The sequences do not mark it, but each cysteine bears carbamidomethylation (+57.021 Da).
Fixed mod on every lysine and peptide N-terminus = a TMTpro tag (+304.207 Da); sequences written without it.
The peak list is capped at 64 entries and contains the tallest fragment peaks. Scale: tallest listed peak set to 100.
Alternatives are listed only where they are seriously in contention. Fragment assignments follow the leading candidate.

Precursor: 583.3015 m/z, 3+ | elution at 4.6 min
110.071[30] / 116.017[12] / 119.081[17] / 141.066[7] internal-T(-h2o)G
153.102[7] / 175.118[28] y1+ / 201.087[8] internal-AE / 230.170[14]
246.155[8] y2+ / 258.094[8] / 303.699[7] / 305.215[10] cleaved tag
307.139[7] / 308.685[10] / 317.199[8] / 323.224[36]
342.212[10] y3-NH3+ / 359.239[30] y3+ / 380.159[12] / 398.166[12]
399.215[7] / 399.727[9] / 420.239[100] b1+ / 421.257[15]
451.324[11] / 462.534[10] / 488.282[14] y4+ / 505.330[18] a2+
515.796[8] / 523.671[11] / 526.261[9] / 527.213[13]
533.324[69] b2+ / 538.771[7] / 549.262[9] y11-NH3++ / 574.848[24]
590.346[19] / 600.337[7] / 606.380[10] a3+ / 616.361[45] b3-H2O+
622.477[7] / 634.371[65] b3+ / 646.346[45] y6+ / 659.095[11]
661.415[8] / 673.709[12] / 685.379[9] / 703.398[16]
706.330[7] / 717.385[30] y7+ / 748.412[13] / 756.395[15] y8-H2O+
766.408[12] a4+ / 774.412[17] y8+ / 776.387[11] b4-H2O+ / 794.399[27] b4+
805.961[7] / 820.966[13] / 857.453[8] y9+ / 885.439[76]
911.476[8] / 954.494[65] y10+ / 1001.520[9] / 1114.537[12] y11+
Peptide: DLTCPT(-h2o)GASAELAR
Estimated confidence: very likely, 85%
Modified residues: dehydration on T6
Calculated mass: 1746.8895 Da
Explained intensity: 56%
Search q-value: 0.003
Organism: Homo sapiens
Precursor neutral mass: 1746.883 Da
Order not shown by the fragments: S9-A10

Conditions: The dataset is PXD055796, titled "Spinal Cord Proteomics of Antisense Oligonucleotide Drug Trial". The sample was obtained from Homo sapiens. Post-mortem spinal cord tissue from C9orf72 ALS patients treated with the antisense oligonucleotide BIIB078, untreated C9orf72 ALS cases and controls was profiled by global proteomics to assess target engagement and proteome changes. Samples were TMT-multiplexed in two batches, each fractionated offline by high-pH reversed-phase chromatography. Recorded for this sample: run type: fraction series; material: spinal cord tissue; extract: high-pH reversed-phase peptide fraction; fraction: 57. Digest: trypsin. Spectra were recorded on Orbitrap Astral using HCD fragmentation.